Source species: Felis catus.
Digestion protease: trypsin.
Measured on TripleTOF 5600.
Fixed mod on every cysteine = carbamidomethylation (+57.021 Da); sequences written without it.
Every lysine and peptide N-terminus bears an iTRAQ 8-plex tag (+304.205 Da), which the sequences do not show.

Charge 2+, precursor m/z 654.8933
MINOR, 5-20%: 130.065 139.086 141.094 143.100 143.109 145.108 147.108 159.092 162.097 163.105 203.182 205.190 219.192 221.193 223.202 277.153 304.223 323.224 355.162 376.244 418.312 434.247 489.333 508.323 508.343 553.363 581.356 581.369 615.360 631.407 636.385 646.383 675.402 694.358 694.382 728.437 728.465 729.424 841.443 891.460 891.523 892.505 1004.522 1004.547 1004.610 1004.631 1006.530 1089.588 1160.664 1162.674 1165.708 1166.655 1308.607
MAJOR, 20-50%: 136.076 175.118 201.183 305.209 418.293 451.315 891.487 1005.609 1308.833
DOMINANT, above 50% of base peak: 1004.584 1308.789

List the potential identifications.
#1 LYILQQAR (98%)

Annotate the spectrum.
136.076 immonium Y
175.118 y1
305.209 whole tag
418.293 b1
553.363 a2
581.356 b2
615.360 y5
646.383 precursor-NH3++
728.437 y6
891.487 y7
1308.789 precursor

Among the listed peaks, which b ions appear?
b1 and b2.

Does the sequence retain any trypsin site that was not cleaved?
Missed cleavages: none.